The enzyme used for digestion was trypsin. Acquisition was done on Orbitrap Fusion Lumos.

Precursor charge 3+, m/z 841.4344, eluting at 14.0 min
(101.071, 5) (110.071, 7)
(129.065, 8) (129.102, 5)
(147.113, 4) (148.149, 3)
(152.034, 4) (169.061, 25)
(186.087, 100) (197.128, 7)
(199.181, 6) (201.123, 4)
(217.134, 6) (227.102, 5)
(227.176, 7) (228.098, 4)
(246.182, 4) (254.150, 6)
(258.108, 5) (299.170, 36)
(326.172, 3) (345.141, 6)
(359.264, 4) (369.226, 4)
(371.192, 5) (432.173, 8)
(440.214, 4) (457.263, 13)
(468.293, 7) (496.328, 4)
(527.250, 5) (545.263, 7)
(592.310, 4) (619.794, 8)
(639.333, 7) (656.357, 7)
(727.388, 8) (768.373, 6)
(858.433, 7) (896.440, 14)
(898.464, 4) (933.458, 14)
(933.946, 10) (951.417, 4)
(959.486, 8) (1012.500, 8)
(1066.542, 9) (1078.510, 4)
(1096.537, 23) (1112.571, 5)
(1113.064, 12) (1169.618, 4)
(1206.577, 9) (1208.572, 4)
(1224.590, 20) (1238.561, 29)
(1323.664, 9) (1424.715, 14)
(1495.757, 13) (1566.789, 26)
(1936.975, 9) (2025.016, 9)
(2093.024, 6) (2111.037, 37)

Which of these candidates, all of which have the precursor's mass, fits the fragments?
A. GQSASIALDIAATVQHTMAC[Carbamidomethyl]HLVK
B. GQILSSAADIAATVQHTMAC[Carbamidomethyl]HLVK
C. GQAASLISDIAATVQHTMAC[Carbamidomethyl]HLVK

Candidate B.

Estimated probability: 99%
Fragment ions: 101.071 is immonium Q; 110.071 is immonium H; 129.102 is y1-H2O; 147.113 is y1; 169.061 is b2-NH3; 186.087 is b2; 199.181 is internal IL-CO; 201.123 is internal LS; 227.176 is internal IL; 246.182 is y2; 258.108 is internal AAD; 299.170 is b3; 345.141 is internal SAAD; 359.264 is y3; 371.192 is internal AADI; 496.328 is y4; 656.357 is y5; 727.388 is y6; 858.433 is y7; 898.464 is b18 2+; 933.458 is y17 2+; 959.486 is y8; 1012.500 is y19 2+; 1096.537 is y9; 1112.571 is y21 2+; 1113.064 is y21 2+ iso1; 1206.577 is y10-H2O; 1224.590 is y10; 1323.664 is y11; 1424.715 is y12; 1495.757 is y13; 1566.789 is y14; 1936.975 is y18; 2093.024 is y20-H2O; 2111.037 is y20